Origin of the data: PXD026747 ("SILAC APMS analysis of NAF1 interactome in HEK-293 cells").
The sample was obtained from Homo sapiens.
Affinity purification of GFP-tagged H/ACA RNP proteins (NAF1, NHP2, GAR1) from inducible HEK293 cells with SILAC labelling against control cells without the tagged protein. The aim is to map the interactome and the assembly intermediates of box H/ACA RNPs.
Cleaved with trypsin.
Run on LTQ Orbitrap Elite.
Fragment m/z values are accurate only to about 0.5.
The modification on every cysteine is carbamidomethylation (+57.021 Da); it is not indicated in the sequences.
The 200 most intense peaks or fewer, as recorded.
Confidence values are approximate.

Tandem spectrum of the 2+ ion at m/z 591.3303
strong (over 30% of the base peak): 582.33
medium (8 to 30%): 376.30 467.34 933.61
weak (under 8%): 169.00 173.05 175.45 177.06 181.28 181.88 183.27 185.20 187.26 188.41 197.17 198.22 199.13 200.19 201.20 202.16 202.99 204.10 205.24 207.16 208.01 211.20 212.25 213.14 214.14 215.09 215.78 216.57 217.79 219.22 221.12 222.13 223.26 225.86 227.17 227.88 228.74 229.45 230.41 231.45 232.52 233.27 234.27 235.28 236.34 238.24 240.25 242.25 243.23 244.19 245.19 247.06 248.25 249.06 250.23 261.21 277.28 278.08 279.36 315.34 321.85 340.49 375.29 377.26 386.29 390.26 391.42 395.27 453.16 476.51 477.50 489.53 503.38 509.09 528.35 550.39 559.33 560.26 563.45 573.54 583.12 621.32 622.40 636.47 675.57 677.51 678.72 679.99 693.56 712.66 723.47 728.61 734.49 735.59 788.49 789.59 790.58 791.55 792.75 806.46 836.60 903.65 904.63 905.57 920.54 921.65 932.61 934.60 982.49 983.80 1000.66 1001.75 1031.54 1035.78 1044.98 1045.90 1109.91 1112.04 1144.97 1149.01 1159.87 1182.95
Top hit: M[+15.9949]TPLSFIPGAK[+4.0251], near certain
Precursor mass error: -0.3 ppm
Bond coverage: 4 of 10
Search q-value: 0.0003
Protein match: C2 domain-containing protein 5 (C2CD5, Q86YS7)
Species: Homo sapiens
Observed mass: 1180.646 Da
Assignments:
  249.06 b2
  376.30 y4
  377.26 y4 M+1
  467.34 y9²⁺
  582.33 parent-H2O²⁺
  723.47 y7
  788.49 b7-H2O
  789.59 b7-H2O M+1
  806.46 b7
  903.65 b8
  932.61 a9
  933.61 y9
  934.60 y9 M+1